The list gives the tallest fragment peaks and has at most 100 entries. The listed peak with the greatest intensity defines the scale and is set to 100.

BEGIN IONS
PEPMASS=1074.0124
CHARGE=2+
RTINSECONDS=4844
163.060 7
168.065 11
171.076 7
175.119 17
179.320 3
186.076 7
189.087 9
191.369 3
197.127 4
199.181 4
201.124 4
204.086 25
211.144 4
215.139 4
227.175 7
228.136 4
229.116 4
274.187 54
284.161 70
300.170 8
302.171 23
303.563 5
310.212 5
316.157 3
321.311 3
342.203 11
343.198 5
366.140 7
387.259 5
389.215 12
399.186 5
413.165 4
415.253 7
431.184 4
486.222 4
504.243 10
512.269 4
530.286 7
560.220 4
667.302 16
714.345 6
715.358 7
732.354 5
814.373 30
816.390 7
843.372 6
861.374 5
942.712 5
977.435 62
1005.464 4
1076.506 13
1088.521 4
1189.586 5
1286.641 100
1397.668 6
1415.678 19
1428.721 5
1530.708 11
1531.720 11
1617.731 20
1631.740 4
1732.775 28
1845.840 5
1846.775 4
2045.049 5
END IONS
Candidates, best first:
* STLLDSDEPLVYFYDDVR, probability 0.99
Mods: none
Calculated mass: 2146.0106 Da
Error: -0.2 ppm
Intensity explained: 79%
Bonds covered: 16 of 17
From protein: Long-chain-fatty-acid--CoA ligase (ACSL1, A0AAA9TPD6)
Protein's organism: Bos taurus
Ion assignments:
1286.64,y10+
284.16,b3-H2O+
977.44,y7+
274.19,y2+
814.37,y6+
1732.78,y14+
302.17,b3+
1617.73,y13+
1415.68,y11+
175.12,y1+
667.30,y5+
1076.51,y8+
389.22,y3+
1531.72,y12+ isotope
342.20,internal LLD
1530.71,y12+
504.24,y4+
189.09,b2+
415.25,b4+
530.29,b5+
171.08,b2-H2O+
227.18,internal LL
843.37,b8-H2O+
1397.67,y11-H2O+
861.37,b8+
387.26,a4+
310.21,internal PLV
1189.59,y9+
1845.84,y15+
215.14,internal TL
486.22,y4-H2O+
229.12,internal LD
211.14,internal PL
197.13,internal TL-H2O
512.27,b5-H2O+
199.18,internal LL-CO
201.12,internal LD-CO

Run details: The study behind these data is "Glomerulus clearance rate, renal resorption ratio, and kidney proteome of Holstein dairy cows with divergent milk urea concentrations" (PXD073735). The sample material stems from Bos taurus. Recorded for this sample: strain: German Holstein; material: kidney cortex and medulla; medium: total mixed ration, 15% crude protein. The digestion used trypsin. Acquired on Q Exactive HF.